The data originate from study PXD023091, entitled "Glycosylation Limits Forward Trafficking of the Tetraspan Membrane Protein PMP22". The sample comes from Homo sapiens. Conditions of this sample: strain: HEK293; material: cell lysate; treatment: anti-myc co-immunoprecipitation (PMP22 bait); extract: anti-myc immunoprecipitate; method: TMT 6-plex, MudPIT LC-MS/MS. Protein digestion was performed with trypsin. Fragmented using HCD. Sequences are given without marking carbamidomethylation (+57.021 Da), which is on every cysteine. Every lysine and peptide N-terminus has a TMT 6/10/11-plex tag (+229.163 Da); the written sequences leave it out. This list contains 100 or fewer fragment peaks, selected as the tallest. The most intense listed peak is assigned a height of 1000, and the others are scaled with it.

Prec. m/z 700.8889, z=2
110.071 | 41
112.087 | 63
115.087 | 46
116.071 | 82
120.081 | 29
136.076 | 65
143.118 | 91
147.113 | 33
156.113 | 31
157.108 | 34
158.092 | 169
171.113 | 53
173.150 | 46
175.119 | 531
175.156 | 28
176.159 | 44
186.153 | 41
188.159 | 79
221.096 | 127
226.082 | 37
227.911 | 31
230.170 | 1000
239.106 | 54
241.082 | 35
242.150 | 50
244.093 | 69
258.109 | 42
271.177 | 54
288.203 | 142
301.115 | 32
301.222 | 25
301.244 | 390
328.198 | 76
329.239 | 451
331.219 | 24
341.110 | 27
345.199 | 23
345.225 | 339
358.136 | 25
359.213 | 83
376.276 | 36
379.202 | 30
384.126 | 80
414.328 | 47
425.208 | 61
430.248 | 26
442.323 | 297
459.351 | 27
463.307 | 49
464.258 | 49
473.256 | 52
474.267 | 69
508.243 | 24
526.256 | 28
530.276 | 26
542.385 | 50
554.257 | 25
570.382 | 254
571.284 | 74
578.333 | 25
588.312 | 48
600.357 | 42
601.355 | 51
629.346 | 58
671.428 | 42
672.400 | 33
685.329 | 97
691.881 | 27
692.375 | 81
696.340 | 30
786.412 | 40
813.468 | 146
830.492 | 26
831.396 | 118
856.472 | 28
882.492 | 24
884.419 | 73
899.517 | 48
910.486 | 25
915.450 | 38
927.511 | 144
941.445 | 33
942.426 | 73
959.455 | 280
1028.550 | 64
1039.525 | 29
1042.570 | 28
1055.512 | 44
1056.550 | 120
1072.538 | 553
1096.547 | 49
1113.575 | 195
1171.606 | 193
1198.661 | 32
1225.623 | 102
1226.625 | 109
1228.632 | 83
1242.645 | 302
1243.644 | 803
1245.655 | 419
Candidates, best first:
  VLQENNEGLR (0.99)
Elemental formula: C56[13C]4H102N17[15N]O20
Precursor error: +0.7 ppm
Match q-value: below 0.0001
From protein: Kinesin-like protein KIF20B (KIF20B, Q96Q89)
Residues: 879-888
Assigned peaks: 230.170 = cleaved tag; 1072.538 = y9; 175.119 = y1; 329.239 = b1; 301.244 = a1; 345.225 = y3; 442.323 = b2; 959.455 = y8; 570.382 = b3; 1113.575 = b8; 158.092 = y1-NH3; 813.468 = b5; 927.511 = b6; 288.203 = y2; 1056.550 = b7; 831.396 = y7; 685.329 = y6-NH3; 143.118 = internal GL-CO; 692.375 = parent-NH3++; 328.198 = y3-NH3; 571.284 = y5-NH3; 942.426 = y8-NH3; 474.267 = y4; 244.093 = internal EN; 112.087 = imm R-NH3; 271.177 = y2-NH3; 171.113 = internal GL; 542.385 = a3; 242.150 = internal LQ; 1096.547 = b8-NH3; 899.517 = a6; 588.312 = y5; 414.328 = a2; 1055.512 = y9-NH3; 258.109 = internal QE; 226.082 = internal EN-H2O; 157.108 = y1-H2O; 941.445 = y8-H2O; 301.115 = internal NEG; 1039.525 = b7-NH3; 691.881 = parent-H2O++; 910.486 = b6-NH3; 358.136 = internal ENN